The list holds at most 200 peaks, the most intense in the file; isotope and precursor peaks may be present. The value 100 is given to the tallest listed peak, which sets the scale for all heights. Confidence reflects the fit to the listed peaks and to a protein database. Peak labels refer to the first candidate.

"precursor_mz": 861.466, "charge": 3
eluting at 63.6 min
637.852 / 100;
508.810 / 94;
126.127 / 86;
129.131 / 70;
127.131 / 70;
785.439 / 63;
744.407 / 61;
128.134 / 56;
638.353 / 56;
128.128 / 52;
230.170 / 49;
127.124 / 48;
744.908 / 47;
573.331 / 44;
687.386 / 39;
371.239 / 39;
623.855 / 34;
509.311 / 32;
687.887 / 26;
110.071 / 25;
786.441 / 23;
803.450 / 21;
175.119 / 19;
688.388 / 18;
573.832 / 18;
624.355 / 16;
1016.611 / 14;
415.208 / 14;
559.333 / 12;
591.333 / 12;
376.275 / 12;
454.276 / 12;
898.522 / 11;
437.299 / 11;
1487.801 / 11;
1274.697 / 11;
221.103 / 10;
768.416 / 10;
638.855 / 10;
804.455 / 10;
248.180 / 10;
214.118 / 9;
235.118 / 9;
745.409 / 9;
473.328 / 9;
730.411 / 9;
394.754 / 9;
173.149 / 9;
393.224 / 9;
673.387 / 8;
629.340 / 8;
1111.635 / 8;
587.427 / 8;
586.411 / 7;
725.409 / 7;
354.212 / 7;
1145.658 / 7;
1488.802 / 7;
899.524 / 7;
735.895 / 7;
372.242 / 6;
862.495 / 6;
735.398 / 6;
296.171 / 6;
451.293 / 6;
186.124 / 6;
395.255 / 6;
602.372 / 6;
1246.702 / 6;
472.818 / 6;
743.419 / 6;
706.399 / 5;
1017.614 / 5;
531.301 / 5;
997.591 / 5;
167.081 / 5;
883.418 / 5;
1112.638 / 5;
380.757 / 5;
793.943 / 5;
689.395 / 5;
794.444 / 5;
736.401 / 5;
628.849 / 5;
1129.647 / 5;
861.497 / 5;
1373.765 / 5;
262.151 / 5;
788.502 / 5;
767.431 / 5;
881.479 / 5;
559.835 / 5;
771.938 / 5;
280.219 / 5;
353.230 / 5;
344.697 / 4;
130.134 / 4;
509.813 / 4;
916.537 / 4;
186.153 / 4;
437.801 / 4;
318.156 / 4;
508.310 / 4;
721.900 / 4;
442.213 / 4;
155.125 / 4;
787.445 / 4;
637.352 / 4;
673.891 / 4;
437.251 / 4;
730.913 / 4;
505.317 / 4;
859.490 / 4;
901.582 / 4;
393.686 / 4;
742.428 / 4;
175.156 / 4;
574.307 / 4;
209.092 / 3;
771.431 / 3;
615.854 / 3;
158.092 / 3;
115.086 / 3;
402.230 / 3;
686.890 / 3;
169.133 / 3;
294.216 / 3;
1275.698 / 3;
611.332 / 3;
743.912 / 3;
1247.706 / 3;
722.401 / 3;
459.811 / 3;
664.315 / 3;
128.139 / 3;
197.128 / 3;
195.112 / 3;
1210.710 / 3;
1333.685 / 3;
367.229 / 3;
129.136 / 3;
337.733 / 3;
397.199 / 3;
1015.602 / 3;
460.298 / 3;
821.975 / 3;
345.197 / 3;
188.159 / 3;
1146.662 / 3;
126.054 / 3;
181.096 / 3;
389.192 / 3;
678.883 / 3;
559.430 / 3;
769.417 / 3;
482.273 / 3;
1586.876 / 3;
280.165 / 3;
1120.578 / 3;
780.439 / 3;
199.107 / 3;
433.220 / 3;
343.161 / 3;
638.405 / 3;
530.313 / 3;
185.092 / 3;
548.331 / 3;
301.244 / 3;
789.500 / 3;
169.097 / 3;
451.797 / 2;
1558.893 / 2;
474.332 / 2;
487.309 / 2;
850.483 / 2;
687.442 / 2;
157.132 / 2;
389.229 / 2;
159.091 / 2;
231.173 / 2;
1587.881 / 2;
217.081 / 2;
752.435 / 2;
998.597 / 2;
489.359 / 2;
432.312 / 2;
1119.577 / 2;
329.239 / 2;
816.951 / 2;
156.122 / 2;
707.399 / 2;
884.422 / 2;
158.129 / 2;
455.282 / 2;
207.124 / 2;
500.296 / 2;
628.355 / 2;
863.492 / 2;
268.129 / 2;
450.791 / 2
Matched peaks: 175.119 y(1), 371.239 y(3), 186.124 y(3)^2, 393.686 y(6)^2, 883.418 y(7), 442.213 y(7)^2, 587.427 b(1), 294.216 b(1)^2, 337.733 b(2)^2, 788.502 b(3), 394.754 b(3)^2, 901.582 b(4), 451.293 b(4)^2, 1016.611 b(5), 508.810 b(5)^2, 1145.658 b(6), 573.331 b(6)^2, 1274.697 b(7), 637.852 b(7)^2, 1373.765 b(8), 687.386 b(8)^2, 1487.801 b(9), 744.407 b(9)^2, 1586.876 b(10), 793.943 b(10)^2, 850.483 b(11)^2, 158.092 y(1)-NH3, 353.230 y(3)-H2O, 354.212 y(3)-NH3, 454.276 y(4)-H3PO4, 591.333 y(5)-H3PO4, 296.171 y(5)-H3PO4^2, 344.697 y(6)-H3PO4^2, 785.439 y(7)-H3PO4, 393.224 y(7)-H3PO4^2, 898.522 y(8)-H3PO4, 997.591 y(9)-H3PO4, 1111.635 y(10)-H3PO4, 1210.710 y(11)-H3PO4, 500.296 b(5)-NH3^2, 628.849 b(7)-H2O^2, 629.340 b(7)-NH3^2, 735.398 b(9)-H2O^2, 735.895 b(9)-NH3^2, 559.430 a(1), 1246.702 a(7), 169.133 int(PV-CO), 195.112 int(PP), 197.128 int(PV), 207.124 int(PH-CO), 214.118 int(VN), 235.118 int(PH), 343.161 int(NLD), 110.071 immonium H, 230.170 intact tag, 126.127 tag reporter, 127.124 tag reporter, 127.131 tag reporter, 128.128 tag reporter, 128.134 tag reporter, 128.139 tag reporter, 129.131 tag reporter, 129.136 tag reporter, 130.134 tag reporter, 231.173 intact tag isotope, 345.197 y(6)-H3PO4^2 isotope, 372.242 y(3) isotope, 395.255 b(3)^2 isotope, 451.797 b(4)^2 isotope, 455.282 y(4)-H3PO4 isotope, 509.311 b(5)^2 isotope, 509.813 b(5)^2 2nd isotope, 573.832 b(6)^2 isotope, 638.353 b(7)^2 isotope, 638.855 b(7)^2 2nd isotope, 687.887 b(8)^2 isotope, 688.388 b(8)^2 2nd isotope, 736.401 b(9)-NH3^2 isotope, 744.908 b(9)^2 isotope, 745.409 b(9)^2 2nd isotope, 786.441 y(7)-H3PO4 isotope, 787.445 y(7)-H3PO4 2nd isotope, 789.500 b(3) isotope, 794.444 b(10)^2 isotope, 884.422 y(7) isotope, 899.524 y(8)-H3PO4 isotope, 998.597 y(9)-H3PO4 isotope, 1017.614 b(5) isotope, 1112.638 y(10)-H3PO4 isotope, 1146.662 b(6) isotope, 1247.706 a(7) isotope, 1275.698 b(7) isotope, 1488.802 b(9) isotope, 1587.881 b(10) isotope
Proposed peptides:
1. (tmt)-K(tmt)SNLDEEVNVIPPHT(ph)PVR, 99%
Elemental formula: C105[13C]8H187N28[15N]2O36P; Theoretical neutral mass: 2581.3671 Da; From protein: Retinoblastoma-associated protein (RB1, P06400); Neutral mass: 2581.376 Da; Residues the ladder does not order: P13-T15, P16-V17

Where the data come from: Sample species: Homo sapiens. Recorded for this sample: material: biliary tract cancer cells; strain: KKU-100; time: 15 min; extract: Fe(III)-IMAC phosphopeptide enrichment. The proteins had been digested by trypsin. The measurements were made on Q Exactive.